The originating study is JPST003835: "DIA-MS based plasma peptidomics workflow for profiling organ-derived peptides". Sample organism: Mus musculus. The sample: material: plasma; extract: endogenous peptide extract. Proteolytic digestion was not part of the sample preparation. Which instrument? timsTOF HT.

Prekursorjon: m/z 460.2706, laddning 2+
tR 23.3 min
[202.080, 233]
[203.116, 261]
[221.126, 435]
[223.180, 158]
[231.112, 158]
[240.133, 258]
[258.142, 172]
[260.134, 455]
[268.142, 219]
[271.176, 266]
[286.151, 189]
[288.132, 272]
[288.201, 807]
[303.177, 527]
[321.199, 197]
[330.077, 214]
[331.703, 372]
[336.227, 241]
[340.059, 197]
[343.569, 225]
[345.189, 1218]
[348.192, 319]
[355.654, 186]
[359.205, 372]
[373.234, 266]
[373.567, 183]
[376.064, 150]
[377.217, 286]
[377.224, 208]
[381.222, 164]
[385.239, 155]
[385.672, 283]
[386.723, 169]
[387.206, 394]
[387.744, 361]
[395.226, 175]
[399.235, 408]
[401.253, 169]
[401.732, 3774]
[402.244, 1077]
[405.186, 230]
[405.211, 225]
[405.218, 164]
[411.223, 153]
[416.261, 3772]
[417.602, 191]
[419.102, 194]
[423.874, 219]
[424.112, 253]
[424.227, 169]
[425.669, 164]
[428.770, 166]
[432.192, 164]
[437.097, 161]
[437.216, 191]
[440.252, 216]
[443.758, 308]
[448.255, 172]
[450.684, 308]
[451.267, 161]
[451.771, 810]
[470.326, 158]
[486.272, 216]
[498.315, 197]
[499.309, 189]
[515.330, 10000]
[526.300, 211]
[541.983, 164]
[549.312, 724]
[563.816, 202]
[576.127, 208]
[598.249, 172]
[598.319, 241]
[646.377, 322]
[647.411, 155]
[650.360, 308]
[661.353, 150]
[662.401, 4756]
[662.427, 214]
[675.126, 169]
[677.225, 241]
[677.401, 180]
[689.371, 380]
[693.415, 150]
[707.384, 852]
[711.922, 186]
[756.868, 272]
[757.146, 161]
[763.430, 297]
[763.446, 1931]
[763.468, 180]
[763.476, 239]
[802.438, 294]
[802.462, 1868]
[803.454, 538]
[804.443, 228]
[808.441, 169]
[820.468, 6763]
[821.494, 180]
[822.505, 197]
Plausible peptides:
  VGTFVQRL 99%
Mass error: -2.2 ppm
Explained intensity: 63%
Backbone bonds with an ion: 6 of 7
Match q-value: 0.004
Protein match: Enoyl-CoA hydratase domain-containing protein 2, mitochondrial (Echdc2, Q3TLP5)
Order taken from the database: R7-L8
Interpreted peaks:
515.330,y4+
820.468,y7+
662.401,y5+
401.732,y7-H2O++
416.261,y3+
763.446,y6+
802.462,y7-H2O+
288.201,y2+
399.235,y3-NH3+
387.206,b4-H2O+
331.703,y5++
348.192,TFV internal
377.217,a4+
271.176,y2-NH3+
240.133,b3-H2O+
405.211,b4+
486.272,b5-H2O+
258.142,b3+
451.267,precursor-H2O++